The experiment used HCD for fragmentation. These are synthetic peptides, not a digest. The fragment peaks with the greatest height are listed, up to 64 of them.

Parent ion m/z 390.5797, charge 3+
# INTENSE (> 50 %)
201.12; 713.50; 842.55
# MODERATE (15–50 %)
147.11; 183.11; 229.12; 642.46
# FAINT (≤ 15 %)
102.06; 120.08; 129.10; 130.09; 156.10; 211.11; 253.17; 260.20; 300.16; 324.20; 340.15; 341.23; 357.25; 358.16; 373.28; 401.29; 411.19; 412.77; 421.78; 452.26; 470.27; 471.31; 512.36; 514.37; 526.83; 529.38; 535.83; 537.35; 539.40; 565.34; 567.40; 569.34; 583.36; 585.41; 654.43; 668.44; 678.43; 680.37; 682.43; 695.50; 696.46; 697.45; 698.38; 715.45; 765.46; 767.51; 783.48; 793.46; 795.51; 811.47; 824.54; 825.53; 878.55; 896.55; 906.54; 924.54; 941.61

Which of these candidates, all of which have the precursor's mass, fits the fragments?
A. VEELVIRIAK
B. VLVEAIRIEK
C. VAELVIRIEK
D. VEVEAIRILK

D, VEVEAIRILK.

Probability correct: 99%
Fragment ions:
| m/z | ion |
|---|---|
| 147.11 | y1 |
| 260.20 | y2 |
| 373.28 | y3 |
| 529.38 | y4 |
| 642.46 | y5 |
| 713.50 | y6 |
| 357.25 | y6^2 |
| 842.55 | y7 |
| 421.78 | y7^2 |
| 941.61 | y8 |
| 471.31 | y8^2 |
| 535.83 | y9^2 |
| 229.12 | b2 |
| 129.10 | y1-H2O |
| 130.09 | y1-NH3 |
| 512.36 | y4-NH3 |
| 824.54 | y7-H2O |
| 412.77 | y7-H2O^2 |
| 526.83 | y9-H2O^2 |
| 211.11 | b2-H2O |
| 201.12 | a2 |
| 300.16 | int VEA |
| 340.15 | int EVE-H2O |
| 341.23 | int AIR |
| 358.16 | int EVE |
| 470.27 | int EAIR |
| 102.06 | imm. E |